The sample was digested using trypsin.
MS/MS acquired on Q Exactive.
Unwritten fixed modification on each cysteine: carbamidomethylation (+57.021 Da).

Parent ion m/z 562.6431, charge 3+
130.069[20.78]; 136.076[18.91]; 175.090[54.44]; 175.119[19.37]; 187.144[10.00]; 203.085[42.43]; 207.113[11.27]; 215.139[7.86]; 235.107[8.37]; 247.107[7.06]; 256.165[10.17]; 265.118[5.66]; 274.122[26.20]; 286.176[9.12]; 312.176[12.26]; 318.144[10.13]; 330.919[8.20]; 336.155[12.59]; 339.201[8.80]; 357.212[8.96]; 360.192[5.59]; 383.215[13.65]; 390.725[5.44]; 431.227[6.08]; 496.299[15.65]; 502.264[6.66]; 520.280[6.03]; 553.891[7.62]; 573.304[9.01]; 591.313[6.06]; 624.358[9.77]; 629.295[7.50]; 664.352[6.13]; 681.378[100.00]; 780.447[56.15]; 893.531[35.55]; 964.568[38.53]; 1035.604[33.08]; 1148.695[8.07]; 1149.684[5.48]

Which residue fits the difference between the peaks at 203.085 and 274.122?
Taking the difference yields 71.037, in agreement with alanine (A), residue mass 71.037.

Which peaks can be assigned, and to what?
175.119 y(1) | 312.176 y(2) | 383.215 y(3) | 496.299 y(4) | 624.358 y(5) | 681.378 y(6) | 780.447 y(7) | 390.725 y(7)^2 | 893.531 y(8) | 964.568 y(9) | 1035.604 y(10) | 1148.695 y(11) | 203.085 b(2) | 274.122 b(3) | 664.352 y(6)-17 | 175.090 a(2) | 187.144 internal TL-28 | 207.113 internal AY-28 | 215.139 internal TL | 235.107 internal AY | 247.107 internal YT-18 | 256.165 internal LAA | 265.118 internal YT | 286.176 internal TLA | 318.144 internal AYT-18 | 336.155 internal AYT | 357.212 internal TLAA | 136.076 Y immonium | 1149.684 y(11) isotope

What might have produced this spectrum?
MAAYTLAALVGQLAHR (prob. 99%)

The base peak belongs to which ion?
m/z 681.378 represents y(6), namely the last 6 residues (GQLAHR), charge 1+.